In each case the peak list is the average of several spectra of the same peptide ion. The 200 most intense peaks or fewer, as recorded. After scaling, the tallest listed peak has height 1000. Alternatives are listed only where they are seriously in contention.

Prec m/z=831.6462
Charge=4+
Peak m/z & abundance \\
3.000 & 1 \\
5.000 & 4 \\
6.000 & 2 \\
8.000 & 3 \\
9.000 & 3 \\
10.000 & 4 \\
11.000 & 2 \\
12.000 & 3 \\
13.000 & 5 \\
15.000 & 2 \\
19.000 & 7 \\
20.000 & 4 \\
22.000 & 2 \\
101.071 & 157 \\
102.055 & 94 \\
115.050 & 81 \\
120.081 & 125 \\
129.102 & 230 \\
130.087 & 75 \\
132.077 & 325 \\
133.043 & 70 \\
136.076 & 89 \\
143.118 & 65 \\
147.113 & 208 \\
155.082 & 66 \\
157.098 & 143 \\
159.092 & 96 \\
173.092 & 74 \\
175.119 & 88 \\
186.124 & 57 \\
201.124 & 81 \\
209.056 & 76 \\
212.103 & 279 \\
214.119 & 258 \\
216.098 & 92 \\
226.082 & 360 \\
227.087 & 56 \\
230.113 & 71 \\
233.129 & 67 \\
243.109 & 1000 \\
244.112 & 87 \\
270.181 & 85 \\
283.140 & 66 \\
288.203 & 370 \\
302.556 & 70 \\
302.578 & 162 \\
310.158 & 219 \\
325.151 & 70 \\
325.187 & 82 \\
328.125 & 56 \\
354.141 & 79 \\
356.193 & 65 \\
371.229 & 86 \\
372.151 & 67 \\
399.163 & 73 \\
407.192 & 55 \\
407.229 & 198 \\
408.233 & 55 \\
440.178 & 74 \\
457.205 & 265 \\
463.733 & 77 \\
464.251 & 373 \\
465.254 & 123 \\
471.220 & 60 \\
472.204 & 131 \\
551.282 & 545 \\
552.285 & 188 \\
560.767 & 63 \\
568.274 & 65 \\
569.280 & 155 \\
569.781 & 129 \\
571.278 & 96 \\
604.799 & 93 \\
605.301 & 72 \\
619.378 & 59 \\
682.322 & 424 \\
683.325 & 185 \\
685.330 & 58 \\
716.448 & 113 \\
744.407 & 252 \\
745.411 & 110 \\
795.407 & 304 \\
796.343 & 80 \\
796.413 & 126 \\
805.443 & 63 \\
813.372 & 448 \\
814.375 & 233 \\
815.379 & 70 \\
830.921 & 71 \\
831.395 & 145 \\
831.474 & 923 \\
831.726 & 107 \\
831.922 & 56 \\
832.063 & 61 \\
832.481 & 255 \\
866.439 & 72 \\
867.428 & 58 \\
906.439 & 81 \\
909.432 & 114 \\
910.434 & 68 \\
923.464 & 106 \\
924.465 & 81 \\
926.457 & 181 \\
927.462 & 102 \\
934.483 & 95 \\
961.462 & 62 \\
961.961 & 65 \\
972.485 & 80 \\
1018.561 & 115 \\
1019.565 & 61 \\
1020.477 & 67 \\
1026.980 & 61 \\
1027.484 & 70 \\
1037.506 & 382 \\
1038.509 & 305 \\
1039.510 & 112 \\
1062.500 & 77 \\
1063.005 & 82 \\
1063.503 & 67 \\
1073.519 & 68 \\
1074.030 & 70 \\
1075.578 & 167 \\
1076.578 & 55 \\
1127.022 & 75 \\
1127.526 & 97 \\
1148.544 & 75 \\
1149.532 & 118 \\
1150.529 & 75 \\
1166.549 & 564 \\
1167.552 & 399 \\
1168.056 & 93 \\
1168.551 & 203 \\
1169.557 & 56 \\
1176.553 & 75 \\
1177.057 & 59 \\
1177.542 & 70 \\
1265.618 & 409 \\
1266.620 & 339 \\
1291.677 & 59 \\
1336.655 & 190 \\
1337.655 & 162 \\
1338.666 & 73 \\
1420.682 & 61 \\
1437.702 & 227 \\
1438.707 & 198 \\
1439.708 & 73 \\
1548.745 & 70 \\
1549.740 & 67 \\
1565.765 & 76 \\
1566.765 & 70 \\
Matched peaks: imm. Q at 101.071 | imm. E at 102.055 | y1-H2O at 129.102 | y1-NH3 at 130.087 | imm. Y at 136.076 | y1 at 147.113 | ENQ-H2O internal at 354.141 | NQL internal at 356.193 | ENQ internal at 372.151 | y3 at 407.229 | y3 iso1 at 408.233 | NQVD internal at 457.205 | y4 at 464.251 | y4 iso1 at 465.254 | VENQ internal at 471.220 | DINE internal at 472.204 | y5 at 551.282 | y5 iso1 at 552.285 | y6 at 682.322 | y6 iso1 at 683.325 | y7 at 795.407 | y7 iso1 at 796.413 | y8-NH3 at 906.439 | y8 at 923.464 | y8 iso1 at 924.465 | y17^2+ at 961.462 | y17^2+ iso1 at 961.961 | y9-NH3 at 1020.477 | y9 at 1037.506 | y9 iso1 at 1038.509 | y9 iso2 at 1039.510 | y10-H2O at 1148.544 | y10-NH3 at 1149.532 | y10-NH3 iso1 at 1150.529 | y10 at 1166.549 | y10 iso1 at 1167.552 | y10 iso2 at 1168.551 | y10 iso3 at 1169.557 | y11 at 1265.618 | y11 iso1 at 1266.620 | y12 at 1336.655 | y12 iso1 at 1337.655 | y12 iso2 at 1338.666 | y13-NH3 at 1420.682 | y13 at 1437.702 | y13 iso1 at 1438.707 | y13 iso2 at 1439.708 | y14-NH3 at 1548.745 | y14-NH3 iso1 at 1549.740 | y14 at 1565.765 | y14 iso1 at 1566.765
Peptide candidates:
#1 SEQM[Oxidation]QGRNQVDINEIQTAVENQLMSGPYK (0.99)
Organism: Escherichia coli

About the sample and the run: The sample derives from Escherichia coli. These are HCD spectra.